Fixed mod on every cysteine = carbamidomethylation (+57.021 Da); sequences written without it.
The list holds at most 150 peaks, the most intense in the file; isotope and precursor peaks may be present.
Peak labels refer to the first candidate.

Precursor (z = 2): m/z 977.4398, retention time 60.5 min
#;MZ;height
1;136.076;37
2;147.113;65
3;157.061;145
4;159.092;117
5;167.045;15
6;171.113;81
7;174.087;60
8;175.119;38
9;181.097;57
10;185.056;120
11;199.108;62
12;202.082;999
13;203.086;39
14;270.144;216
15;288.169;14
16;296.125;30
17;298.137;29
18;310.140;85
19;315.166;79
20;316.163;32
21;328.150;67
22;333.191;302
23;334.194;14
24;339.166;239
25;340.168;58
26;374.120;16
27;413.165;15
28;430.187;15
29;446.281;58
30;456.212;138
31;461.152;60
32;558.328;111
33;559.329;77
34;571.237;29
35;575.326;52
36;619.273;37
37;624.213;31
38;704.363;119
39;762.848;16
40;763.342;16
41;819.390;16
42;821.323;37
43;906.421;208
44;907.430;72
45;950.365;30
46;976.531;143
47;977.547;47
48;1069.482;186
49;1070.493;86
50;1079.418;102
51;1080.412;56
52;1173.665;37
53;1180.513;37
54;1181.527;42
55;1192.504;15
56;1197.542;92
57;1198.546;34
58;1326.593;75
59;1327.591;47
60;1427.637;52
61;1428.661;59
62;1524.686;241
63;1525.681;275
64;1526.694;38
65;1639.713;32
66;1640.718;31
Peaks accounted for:
147.113,y1 +K
333.191,y2 +W
446.281,y3 +I
575.326,y4 +E
704.363,y5 +E
819.390,y6 +D
906.421,y7 +S
1069.482,y8 +Y
1197.542,y9 +Q
1326.593,y10 +E
1427.637,y11 +T
1524.686,y12 +P
762.848,y12++
1639.713,y13 +D
202.082,b2 +SN
315.166,b3 +I
430.187,b4 +D
316.163,y2-NH3
1180.513,y9-NH3
185.056,b2-NH3
298.137,b3-NH3
413.165,b4-NH3
174.087,a2
171.113,PT-CO internal
181.097,PT-H2O internal
199.108,PT internal
310.140,PTE-H2O internal
328.150,PTE internal
374.120,DEE internal
456.212,PTEQ internal
461.152,SDEE internal
619.273,PTEQY internal
136.076,imm(Y)
159.092,imm(W)
203.086,b2 13C
334.194,y2 13C
907.430,y7 13C
1070.493,y8 13C
1198.546,y9 13C
1327.591,y10 13C
1525.681,y12 13C
1526.694,y12 13C2
1640.718,y13 13C
Call: SNIDPTEQYSDEEIWK
Confidence: confident, 99%
Mods: none
Formula: C85H124N20O33
Theoretical neutral mass: 1952.8640 Da
Mass error: +0.6 ppm
Intensity explained: 73%
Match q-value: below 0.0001
Observed mass: 1952.865 Da

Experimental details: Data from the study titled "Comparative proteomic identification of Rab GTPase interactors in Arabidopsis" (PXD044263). This sample is of Arabidopsis thaliana origin. Recorded for this sample: strain: Col-0; material: roots; treatment: naphthyl acetic acid; dose: 5 µM; time: 3 days after treatment (17 days growth); medium: 0.3x Murashige and Skoog, 1% sucrose, liquid; extract: anti-GFP co-immunoprecipitation of crosslinked microsomes. Digestion enzyme: trypsin. Which instrument? Q Exactive.